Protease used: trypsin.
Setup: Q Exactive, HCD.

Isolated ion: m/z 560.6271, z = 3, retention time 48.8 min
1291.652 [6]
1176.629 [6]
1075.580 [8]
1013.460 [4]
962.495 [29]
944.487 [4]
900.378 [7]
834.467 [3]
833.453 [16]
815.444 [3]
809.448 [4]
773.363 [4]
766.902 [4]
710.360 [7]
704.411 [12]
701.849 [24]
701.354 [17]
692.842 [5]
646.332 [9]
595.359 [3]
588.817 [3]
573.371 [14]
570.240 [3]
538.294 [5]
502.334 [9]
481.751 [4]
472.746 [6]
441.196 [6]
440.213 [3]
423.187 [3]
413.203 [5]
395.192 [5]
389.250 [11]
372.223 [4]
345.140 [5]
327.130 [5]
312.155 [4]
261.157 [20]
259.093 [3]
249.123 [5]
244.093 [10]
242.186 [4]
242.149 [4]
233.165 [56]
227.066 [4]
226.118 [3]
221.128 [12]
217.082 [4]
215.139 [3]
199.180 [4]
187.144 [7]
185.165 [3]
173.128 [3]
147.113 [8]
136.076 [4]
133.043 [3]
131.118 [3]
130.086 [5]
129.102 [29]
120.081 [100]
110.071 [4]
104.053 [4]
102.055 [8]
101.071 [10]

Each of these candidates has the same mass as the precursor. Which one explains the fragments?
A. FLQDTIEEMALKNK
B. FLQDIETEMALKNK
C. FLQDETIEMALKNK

A, which is FLQDTIEEMALKNK.

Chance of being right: 0.99
Assigned peaks: Q immonium = 101.07; E immonium = 102.06; M immonium = 104.05; F immonium = 120.08; y1-H2O = 129.10; y1-NH3 = 130.09; y1 = 147.11; internal TI-CO = 187.14; internal TI = 215.14; internal DT = 217.08; a2 = 233.17; internal LQ = 242.15; internal LK = 242.19; internal QD = 244.09; internal EE = 259.09; b2 = 261.16; internal QDT-H2O = 327.13; internal QDT = 345.14; y3-NH3 = 372.22; y3 = 389.25; y8-H2O++ = 472.75; y8++ = 481.75; y4 = 502.33; y9++ = 538.29; y5 = 573.37; y10++ = 588.82; y11++ = 646.33; b6-NH3 = 701.35; b12-NH3++ = 701.85; y6 = 704.41; b12++ = 710.36; y13++ = 766.90; y7-H2O = 815.44; y7 = 833.45; y8-H2O = 944.49; y8 = 962.50; y9 = 1075.58; y10 = 1176.63; y11 = 1291.65